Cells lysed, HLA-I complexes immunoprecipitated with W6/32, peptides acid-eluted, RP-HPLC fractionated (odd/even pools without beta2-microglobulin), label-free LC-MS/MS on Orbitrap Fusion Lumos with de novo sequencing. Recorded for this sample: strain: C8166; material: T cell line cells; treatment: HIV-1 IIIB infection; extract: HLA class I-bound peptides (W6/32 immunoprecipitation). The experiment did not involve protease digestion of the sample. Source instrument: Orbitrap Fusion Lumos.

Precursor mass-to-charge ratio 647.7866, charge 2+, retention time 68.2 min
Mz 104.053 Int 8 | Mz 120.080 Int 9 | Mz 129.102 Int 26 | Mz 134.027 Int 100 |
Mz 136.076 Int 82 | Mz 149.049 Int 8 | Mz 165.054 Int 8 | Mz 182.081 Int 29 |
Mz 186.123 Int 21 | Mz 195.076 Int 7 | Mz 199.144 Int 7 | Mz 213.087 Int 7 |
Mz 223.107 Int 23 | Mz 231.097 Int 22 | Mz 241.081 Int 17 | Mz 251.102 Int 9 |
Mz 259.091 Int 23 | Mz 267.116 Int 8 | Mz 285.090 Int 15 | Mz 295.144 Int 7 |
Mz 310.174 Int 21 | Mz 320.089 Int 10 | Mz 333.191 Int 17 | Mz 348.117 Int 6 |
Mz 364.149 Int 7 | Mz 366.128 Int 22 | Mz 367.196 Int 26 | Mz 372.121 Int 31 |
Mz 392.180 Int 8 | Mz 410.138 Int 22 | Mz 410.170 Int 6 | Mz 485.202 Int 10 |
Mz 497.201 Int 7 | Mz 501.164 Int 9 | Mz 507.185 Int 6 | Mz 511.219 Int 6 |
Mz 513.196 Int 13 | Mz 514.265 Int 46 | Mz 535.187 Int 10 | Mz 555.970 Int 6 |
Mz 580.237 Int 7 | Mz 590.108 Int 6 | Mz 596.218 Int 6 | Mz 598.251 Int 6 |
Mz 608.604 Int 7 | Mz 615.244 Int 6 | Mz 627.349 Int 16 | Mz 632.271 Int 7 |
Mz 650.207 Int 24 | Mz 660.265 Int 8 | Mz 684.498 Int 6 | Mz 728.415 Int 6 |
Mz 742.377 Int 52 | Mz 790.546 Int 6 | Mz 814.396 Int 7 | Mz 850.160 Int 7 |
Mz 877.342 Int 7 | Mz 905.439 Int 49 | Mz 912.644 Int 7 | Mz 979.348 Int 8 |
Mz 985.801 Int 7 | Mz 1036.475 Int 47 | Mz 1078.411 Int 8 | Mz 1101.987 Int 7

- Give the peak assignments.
  * 182.081 = y1
* 310.174 = y2
* 367.196 = y3
* 514.265 = y4
* 627.349 = y5
* 742.377 = y6
* 905.439 = y7
* 1036.475 = y8
* 259.091 = b2
* 241.081 = b2-H2O
* 372.121 = b3-H2O
* 535.187 = b4-H2O
* 650.207 = b5-H2O
* 231.097 = a2
* 186.123 = internal GK
* 333.191 = internal FGK
* 392.180 = internal YDI
* 410.138 = internal MYD
* 104.053 = immonium M
* 120.080 = immonium F
* 136.076 = immonium Y

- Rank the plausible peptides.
  EEMYDIFGKY
Reliability: 0.99
Also possible: none in contention